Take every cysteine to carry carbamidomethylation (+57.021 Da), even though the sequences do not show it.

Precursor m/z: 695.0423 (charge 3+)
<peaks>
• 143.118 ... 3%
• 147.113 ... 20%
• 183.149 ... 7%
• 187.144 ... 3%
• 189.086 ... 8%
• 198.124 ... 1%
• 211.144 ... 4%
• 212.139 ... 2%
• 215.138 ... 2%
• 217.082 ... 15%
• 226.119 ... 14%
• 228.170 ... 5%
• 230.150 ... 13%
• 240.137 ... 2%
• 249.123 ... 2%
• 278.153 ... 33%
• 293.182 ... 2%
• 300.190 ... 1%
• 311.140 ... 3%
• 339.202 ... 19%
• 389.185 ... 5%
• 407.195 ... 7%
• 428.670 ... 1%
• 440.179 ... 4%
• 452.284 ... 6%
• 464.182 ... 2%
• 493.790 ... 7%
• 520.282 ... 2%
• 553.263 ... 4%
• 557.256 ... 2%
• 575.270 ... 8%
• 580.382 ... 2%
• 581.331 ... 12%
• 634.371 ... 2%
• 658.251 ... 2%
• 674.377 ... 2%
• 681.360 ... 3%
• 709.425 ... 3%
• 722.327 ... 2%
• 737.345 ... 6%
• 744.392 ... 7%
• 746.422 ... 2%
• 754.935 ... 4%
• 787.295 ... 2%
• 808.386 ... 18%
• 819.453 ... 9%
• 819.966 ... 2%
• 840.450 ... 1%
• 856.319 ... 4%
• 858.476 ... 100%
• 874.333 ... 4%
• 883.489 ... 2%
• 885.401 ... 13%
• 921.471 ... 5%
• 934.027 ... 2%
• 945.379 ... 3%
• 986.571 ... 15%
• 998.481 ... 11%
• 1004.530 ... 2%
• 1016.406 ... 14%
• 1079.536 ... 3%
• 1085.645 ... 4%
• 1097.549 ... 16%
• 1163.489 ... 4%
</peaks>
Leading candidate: TDTKEFYLVKPQIIEMK
Assignment confidence: 99%
Alternative assignments: none close
Precursor error: -1.0 ppm | Matched intensity: 78% | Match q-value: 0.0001 | Protein: Nascent polypeptide-associated complex protein (nac, A0A060HKS4) | Location: 32-48 | Species: Nitrososphaera viennensis
Interpreted peaks: 147.113 [y1], 189.086 [a2], 198.124 [int. PQ-CO], 212.139 [int. TK-H2O], 217.082 [b2], 226.119 [int. PQ], 228.170 [int. VK], 230.150 [int. TK], 278.153 [y2], 311.140 [int. FY], 339.202 [int. PQI], 389.185 [y3-H2O], 407.195 [y3], 440.179 [int. EFY], 452.284 [int. PQII], 493.790 [y8++], 520.282 [y4], 553.263 [int. EFYL], 557.256 [b5-H2O], 575.270 [b5], 581.331 [int. PQIIE], 722.327 [b6], 744.392 [y6-NH3], 746.422 [y12-NH3++], 754.935 [y12++], 819.453 [y13++], 858.476 [y7], 883.489 [y14++], 885.401 [b7], 934.027 [y15++], 986.571 [y8], 998.481 [b8], 1079.536 [b9-H2O], 1085.645 [y9], 1097.549 [b9]

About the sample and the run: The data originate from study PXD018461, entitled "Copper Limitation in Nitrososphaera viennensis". Sample from Nitrososphaera viennensis EN76. Cleavage enzyme: trypsin. Measurements were performed with Q Exactive Plus as the instrument. These are deconvoluted peaks, so an ion of higher charge, the precursor included, can appear at its 1+ m/z.